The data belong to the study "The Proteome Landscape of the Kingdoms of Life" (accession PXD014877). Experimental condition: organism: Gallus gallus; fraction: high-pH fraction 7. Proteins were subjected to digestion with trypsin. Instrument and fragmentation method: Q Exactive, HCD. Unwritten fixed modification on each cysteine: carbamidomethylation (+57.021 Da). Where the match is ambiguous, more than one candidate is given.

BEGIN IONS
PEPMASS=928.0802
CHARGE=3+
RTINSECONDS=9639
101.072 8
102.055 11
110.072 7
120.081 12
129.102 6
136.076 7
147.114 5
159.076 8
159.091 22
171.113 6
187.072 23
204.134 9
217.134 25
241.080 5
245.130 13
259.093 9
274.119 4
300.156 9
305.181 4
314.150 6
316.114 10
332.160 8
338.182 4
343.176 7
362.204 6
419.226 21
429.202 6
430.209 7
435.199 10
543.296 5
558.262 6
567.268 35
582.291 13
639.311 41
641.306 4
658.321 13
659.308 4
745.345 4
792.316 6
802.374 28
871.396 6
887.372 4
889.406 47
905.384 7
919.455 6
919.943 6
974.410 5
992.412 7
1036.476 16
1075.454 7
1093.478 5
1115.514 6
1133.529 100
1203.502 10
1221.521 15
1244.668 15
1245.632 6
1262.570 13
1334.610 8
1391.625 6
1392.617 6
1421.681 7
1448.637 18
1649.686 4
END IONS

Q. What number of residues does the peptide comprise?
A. 26 residues.

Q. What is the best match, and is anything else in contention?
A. VGWSLDSCSTQLGEEPFSYGYGGTGK
Posterior probability: 99%
Next best: none in contention

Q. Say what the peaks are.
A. 101.072 -> imm. Q | 102.055 -> imm. E | 120.081 -> imm. F | 129.102 -> a2+ | 136.076 -> imm. Y | 147.114 -> y1+ | 159.076 -> int. GT | 159.091 -> imm. W | 171.113 -> int. LG | 187.072 -> int. GE | 204.134 -> y2+ | 217.134 -> int. PF-CO | 241.080 -> int. EE-H2O | 245.130 -> int. PF | 259.093 -> int. EE | 274.119 -> int. WS | 300.156 -> int. LGE | 305.181 -> y3+ | 314.150 -> int. PFS-H2O | 316.114 -> int. GEE | 332.160 -> int. PFS | 343.176 -> b3+ | 362.204 -> y4+ | 419.226 -> y5+ | 429.202 -> int. LGEE | 430.209 -> b4+ | 543.296 -> b5+ | 558.262 -> y11-H2O++ | 567.268 -> y11++ | 582.291 -> y6+ | 639.311 -> y7+ | 658.321 -> b6+ | 802.374 -> y8+ | 871.396 -> y9-H2O+ | 887.372 -> b8-H2O+ | 889.406 -> y9+ | 905.384 -> b8+ | 974.410 -> b9-H2O+ | 992.412 -> b9+ | 1036.476 -> y10+ | 1075.454 -> b10-H2O+ | 1115.514 -> y11-H2O+ | 1133.529 -> y11+ | 1203.502 -> b11-H2O+ | 1221.521 -> b11+ | 1262.570 -> y12+ | 1334.610 -> b12+ | 1391.625 -> b13+ | 1392.617 -> b13+ iso1 | 1448.637 -> y14+

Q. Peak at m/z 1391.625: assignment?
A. Ion: b13+. m/z: 1391.625. Corresponds to the first 13 residues (VGWSLDSCSTQLG), charge 1+.

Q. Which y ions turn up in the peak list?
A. y1, y2, y3, y4, y5, y6, y7, y8, y9, y10, y11, y12 and y14.